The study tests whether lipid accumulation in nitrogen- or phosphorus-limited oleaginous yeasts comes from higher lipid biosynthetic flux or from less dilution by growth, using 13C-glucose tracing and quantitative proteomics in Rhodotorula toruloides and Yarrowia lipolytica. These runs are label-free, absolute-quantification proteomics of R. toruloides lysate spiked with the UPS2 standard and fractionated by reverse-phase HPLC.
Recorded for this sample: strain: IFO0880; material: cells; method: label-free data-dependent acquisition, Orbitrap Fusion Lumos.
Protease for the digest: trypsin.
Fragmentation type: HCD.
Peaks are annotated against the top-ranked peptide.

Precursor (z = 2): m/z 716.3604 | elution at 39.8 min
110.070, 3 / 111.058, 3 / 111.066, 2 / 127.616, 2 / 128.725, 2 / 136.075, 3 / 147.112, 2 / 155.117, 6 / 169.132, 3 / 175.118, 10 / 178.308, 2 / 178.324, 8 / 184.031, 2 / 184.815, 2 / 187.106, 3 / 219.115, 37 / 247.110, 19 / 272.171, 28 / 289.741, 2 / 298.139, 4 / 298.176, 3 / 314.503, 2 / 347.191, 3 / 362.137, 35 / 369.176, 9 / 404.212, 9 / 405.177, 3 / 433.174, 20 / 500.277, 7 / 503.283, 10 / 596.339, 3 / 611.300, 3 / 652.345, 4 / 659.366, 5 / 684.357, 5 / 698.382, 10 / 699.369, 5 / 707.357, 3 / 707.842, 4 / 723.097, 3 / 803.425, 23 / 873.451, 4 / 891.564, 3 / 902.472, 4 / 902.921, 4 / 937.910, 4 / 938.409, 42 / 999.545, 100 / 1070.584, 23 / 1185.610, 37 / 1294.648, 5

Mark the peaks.
147.11: y1, 347.19: y3, 404.21: y4, 503.28: y5, 659.37: y7, 803.43: y9, 999.55: y11, 500.28: y11(2+), 1070.58: y12, 1185.61: y13, 247.11: b2, 362.14: b3, 433.17: b4, 698.38: y8-18, 699.37: y8-17, 298.14: b3-64, 369.18: b4-64, 219.12: a2, 405.18: a4, 684.36: p-64(2+), 707.36: p-18(2+), 707.84: p-17(2+), 187.11: internal VS

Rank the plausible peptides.
M[Oxidation]VDAPVSGGVVGAEK
Estimated confidence: 99%

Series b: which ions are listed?
b2, b3 and b4.

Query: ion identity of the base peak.
m/z 999.545 is identified as y11, representing the last 11 residues (PVSGGVVGAEK), charge 1+.